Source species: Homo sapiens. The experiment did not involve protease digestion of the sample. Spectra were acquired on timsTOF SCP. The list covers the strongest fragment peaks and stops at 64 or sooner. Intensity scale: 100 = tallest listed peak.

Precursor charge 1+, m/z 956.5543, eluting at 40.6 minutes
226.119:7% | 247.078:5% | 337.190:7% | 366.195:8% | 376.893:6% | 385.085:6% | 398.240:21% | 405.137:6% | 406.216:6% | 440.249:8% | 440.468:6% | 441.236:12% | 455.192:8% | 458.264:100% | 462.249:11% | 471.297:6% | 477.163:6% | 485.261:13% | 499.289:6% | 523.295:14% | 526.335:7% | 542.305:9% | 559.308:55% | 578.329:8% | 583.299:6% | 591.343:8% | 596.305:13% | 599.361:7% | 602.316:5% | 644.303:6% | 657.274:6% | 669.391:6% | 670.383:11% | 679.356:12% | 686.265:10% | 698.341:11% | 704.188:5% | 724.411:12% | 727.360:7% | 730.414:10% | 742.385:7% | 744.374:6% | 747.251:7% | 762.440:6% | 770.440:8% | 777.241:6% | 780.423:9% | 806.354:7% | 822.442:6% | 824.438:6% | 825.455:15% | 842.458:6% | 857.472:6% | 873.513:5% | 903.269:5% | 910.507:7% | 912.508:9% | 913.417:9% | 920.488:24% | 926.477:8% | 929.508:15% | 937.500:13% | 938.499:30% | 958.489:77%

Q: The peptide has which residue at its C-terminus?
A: Residue: leucine or isoleucine (L/I).

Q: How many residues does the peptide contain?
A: Its length is 9 residues.

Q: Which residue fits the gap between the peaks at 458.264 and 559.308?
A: The match is threonine (T): gap 101.044, residue mass 101.048.

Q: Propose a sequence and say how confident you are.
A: VQGITPQTI - 99%

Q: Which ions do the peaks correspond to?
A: y4 (458.26); y5 (559.31); b4 (398.24); b8 (825.46); b7 (724.41); y4-17 (441.24); y4-18 (440.25); b6-18 (578.33); a5 (471.30); y8 (857.47); b5 (499.29)